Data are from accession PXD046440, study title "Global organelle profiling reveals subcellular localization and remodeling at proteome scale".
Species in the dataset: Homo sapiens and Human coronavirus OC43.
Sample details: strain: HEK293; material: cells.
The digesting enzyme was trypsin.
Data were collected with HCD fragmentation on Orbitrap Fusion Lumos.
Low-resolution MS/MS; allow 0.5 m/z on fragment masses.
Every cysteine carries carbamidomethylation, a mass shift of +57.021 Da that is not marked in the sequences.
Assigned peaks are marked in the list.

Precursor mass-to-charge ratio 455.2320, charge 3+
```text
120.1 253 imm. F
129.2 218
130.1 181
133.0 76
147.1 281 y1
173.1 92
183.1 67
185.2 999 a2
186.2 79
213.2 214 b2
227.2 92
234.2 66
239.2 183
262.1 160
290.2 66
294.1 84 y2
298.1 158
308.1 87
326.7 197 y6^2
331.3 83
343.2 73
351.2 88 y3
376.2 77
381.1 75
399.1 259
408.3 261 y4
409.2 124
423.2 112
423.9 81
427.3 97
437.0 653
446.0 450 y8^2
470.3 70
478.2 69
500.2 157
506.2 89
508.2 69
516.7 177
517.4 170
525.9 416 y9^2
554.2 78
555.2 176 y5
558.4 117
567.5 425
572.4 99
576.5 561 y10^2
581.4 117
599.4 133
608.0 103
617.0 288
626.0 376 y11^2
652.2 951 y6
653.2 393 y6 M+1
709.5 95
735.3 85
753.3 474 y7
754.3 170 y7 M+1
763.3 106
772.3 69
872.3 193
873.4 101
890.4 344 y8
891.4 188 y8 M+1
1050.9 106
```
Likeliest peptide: IVTCHTPFGGFK (confidence 99%)
Modified residues: only the fixed ones
Monoisotopic mass: 1362.6754 Da
Precursor error: -0.9 ppm
Share of listed intensity explained: 53%
Bonds covered: 11 of 11
From protein: Aldehyde dehydrogenase X, mitochondrial (ALDH1B1, P30837)
Neutral mass: 1362.674 Da
Stretches of unproven order: none